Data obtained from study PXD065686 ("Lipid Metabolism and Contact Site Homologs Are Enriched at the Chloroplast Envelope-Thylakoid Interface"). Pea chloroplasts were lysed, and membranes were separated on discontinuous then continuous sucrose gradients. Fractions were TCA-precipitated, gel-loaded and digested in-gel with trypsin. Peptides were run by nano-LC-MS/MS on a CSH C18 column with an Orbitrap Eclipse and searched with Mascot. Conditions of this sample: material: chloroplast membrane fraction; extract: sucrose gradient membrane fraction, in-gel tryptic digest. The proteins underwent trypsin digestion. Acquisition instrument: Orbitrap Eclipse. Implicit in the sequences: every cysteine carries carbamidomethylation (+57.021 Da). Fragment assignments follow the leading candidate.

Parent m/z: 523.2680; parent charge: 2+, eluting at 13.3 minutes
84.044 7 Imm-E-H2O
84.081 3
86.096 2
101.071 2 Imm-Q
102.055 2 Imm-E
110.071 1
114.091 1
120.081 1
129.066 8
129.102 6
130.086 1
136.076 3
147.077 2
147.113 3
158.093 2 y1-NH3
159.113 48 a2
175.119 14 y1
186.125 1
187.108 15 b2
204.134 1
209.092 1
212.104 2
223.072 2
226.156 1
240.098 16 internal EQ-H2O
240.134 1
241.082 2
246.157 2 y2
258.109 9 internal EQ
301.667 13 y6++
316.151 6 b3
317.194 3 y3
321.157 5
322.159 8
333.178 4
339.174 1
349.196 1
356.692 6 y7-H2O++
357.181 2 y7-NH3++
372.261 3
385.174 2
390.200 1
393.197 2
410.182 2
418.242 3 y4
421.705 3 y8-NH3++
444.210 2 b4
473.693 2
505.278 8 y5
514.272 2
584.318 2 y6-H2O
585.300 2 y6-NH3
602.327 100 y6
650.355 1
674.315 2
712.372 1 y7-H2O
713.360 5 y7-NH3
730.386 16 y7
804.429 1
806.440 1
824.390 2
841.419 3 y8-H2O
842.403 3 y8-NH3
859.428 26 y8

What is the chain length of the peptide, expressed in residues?
The peptide has 10 residues.

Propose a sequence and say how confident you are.
1) SVEQPSTAAR, confident

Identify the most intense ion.
The signal at m/z 602.327 is annotated y6: the last 6 residues (PSTAAR), charge 1+.

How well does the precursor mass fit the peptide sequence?
The m/z calculates to 523.2673, so the error is +1.4 ppm.